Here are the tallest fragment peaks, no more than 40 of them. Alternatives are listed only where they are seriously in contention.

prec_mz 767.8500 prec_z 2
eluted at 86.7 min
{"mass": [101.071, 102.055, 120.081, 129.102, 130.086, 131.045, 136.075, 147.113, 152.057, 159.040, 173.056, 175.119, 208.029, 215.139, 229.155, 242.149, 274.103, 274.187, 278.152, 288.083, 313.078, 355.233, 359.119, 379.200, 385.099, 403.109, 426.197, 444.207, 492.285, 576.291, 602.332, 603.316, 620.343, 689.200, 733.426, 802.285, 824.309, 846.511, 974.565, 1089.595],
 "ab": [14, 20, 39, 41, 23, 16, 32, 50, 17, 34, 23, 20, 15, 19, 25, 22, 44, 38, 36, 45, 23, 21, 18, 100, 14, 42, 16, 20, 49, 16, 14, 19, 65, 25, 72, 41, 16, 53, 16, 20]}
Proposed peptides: {"[+43.0058]-DGDDDQLIQITMK": "90%"}
PTMs: carbamylation on the N-terminus; Formula: C62H103N17O26S; Backbone bonds with an ion: 10 of 12; Protein's organism: Homo sapiens; Measured neutral mass: 1533.685 Da
Interpreted peaks:
- 147.113: y1
- 278.152: y2
- 379.200: y3
- 492.285: y4
- 620.343: y5
- 733.426: y6
- 846.511: y7
- 974.565: y8
- 1089.595: y9
- 159.040: b1
- 689.200: b6
- 802.285: b7
- 129.102: y1-H2O
- 130.086: y1-NH3
- 602.332: y5-H2O
- 603.316: y5-NH3
- 313.078: b3-H2O
- 131.045: a1
- 173.056: internal GD
- 215.139: internal IT
- 242.149: internal QL
- 288.083: internal GDD
- 355.233: internal QLI
- 359.119: internal DDQ
- 403.109: internal GDDD
- 101.071: imm Q

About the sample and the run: This sample is of Homo sapiens origin. Recorded for this sample: method: Q Exactive. The technique used to fragment the peptides was HCD.